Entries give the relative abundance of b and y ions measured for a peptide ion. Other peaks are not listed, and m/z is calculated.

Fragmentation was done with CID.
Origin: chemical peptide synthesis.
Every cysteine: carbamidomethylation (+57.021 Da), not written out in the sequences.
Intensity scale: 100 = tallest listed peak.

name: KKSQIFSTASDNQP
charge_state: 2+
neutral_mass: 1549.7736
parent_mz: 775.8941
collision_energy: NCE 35
mz: [718.362, 732.316, 1193.616, 585.372, 920.520, 991.557, 711.847, 819.348, 966.416, 1307.659, 631.268, 654.333, 560.231, 597.312, 1078.589, 1079.500, 1422.686, 496.282]
h: [100, 17, 17, 11, 9, 9, 6, 6, 6, 6, 5, 5, 3, 3, 3, 3, 3, 2]
ann: ["b13(2+)", "y7", "b11", "b5", "b8", "b9", "y13(2+)", "y8", "y9", "b12", "y6", "b12(2+)", "y5", "b11(2+)", "b10", "y10", "y13", "b9(2+)"]

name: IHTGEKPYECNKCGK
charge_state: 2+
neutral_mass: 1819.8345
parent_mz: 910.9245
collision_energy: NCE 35
mz: [1155.492, 785.853, 666.357, 538.262, 1283.587, 854.383, 1469.651, 766.333, 837.872, 1457.684, 1570.699, 809.361, 895.376, 1329.589, 1055.516, 364.165, 352.198, 1058.439, 492.260, 606.303, 729.346, 1215.546, 578.250, 926.473, 1412.630, 642.297, 735.329]
h: [100, 62, 25, 24, 24, 21, 21, 20, 19, 18, 17, 16, 16, 14, 13, 12, 9, 9, 6, 4, 4, 4, 3, 3, 3, 2, 2]
ann: ["y9", "y13(2+)", "b6", "b5", "y10", "y14(2+)", "y12", "y6", "b14(2+)", "b12", "y13", "b13(2+)", "y7", "b11", "b9", "y3", "b3", "y8", "y4", "y5", "b12(2+)", "b10", "y9(2+)", "b8", "y11", "y10(2+)", "y12(2+)"]

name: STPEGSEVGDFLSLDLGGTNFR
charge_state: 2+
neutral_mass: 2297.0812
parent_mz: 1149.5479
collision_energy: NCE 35
mz: [1055.508, 1079.548, 1511.749, 879.432, 651.321, 764.405, 1339.700, 992.516, 1192.632, 1610.817, 1219.548, 1106.464, 1534.691, 1454.727, 594.299, 787.347, 959.395, 1419.664, 1647.775, 436.230, 942.460, 1106.032, 1306.580, 1739.860, 1883.913, 537.278, 670.354, 1826.892]
h: [100, 28, 22, 19, 13, 13, 10, 9, 9, 7, 6, 5, 5, 4, 3, 3, 3, 3, 3, 2, 2, 2, 2, 2, 2, 1, 1, 1]
ann: ["y20(2+)", "y10", "y14", "y8", "y6", "y7", "y12", "y9", "y11", "y15", "b12", "b11", "b15", "y13", "y5", "b8", "b10", "b14", "b16", "y3", "y18(2+)", "y21(2+)", "b13", "y16", "y18", "y4", "y12(2+)", "y17"]

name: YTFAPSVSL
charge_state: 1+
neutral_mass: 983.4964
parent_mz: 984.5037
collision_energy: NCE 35
mz: [502.287, 766.377, 573.324, 720.393, 853.409, 483.224, 667.309, 580.277, 412.187]
h: [100, 60, 18, 15, 13, 7, 5, 3, 2]
ann: ["y5", "b7", "y6", "y7", "b8", "b4", "b6", "b5", "b3"]

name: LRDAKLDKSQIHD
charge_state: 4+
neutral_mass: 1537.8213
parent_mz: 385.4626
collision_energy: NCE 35
mz: [478.246, 456.257, 469.269, 421.704, 361.865, 270.192, 364.190, 300.143, 314.191, 470.782, 599.278, 271.104, 475.920, 542.293, 319.166, 512.246, 134.045, 343.201, 349.221, 584.352, 228.632, 406.735, 727.373, 243.129, 256.627, 292.679, 514.298, 635.325, 195.455, 281.472, 578.328, 842.400]
h: [100, 48, 38, 27, 24, 19, 18, 17, 16, 16, 14, 13, 13, 11, 10, 7, 6, 5, 5, 5, 4, 4, 3, 2, 2, 2, 2, 2, 1, 1, 1, 1]
ann: ["y8(2+)", "b4", "b12(3+)", "y7(2+)", "y9(3+)", "b2", "y6(2+)", "y5(2+)", "b8(3+)", "b8(2+)", "y5", "y2", "y12(3+)", "y9(2+)", "y8(3+)", "y4", "y1", "b9(3+)", "b6(2+)", "b5", "b4(2+)", "b7(2+)", "y6", "y6(3+)", "y4(2+)", "b5(2+)", "b9(2+)", "y11(2+)", "b5(3+)", "y7(3+)", "b10(2+)", "y7"]

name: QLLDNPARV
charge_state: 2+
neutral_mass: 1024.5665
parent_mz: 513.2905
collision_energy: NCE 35
mz: [442.277, 671.347, 784.431, 556.320, 454.751, 274.187, 392.719, 242.150, 355.234, 470.261, 584.304, 345.224, 449.261, 752.394, 897.515]
h: [100, 41, 41, 39, 22, 21, 21, 13, 10, 7, 5, 4, 2, 2, 2]
ann: ["y4", "y6", "y7", "y5", "b8(2+)", "y2", "y7(2+)", "b2", "b3", "b4", "b5", "y3", "y8(2+)", "b7", "y8"]

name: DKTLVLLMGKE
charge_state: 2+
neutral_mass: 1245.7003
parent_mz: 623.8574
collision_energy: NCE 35
mz: [1003.586, 690.385, 577.301, 557.329, 566.344, 789.454, 783.497, 902.538, 464.217, 670.413, 914.538, 333.177, 458.261, 1099.654, 244.129, 971.559, 345.177, 276.155, 486.283, 457.773, 345.696, 395.231, 502.296, 279.168, 335.710, 392.252]
h: [100, 93, 63, 62, 61, 56, 52, 51, 48, 48, 45, 25, 20, 20, 19, 19, 11, 8, 6, 5, 3, 3, 2, 1, 1, 1]
ann: ["y9", "y6", "y5", "b5", "y10(2+)", "y7", "b7", "y8", "y4", "b6", "b8", "y3", "b4", "b10", "b2", "b9", "b3", "y2", "b9(2+)", "b8(2+)", "y6(2+)", "y7(2+)", "y9(2+)", "b5(2+)", "b6(2+)", "b7(2+)"]

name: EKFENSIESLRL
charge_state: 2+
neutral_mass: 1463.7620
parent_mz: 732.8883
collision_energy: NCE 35
mz: [1207.632, 617.362, 931.521, 667.341, 488.319, 1060.563, 817.478, 668.367, 405.213, 977.457, 288.203, 489.232, 534.256, 401.287, 648.299, 1177.573, 258.145, 848.415, 604.320, 1064.490]
h: [100, 75, 71, 66, 63, 58, 52, 45, 16, 16, 15, 13, 11, 9, 8, 8, 7, 7, 3, 3]
ann: ["y10", "y5", "y8", "b11(2+)", "y4", "y9", "y7", "y11(2+)", "b3", "b8", "y2", "b8(2+)", "b4", "y3", "b5", "b10", "b2", "b7", "y10(2+)", "b9"]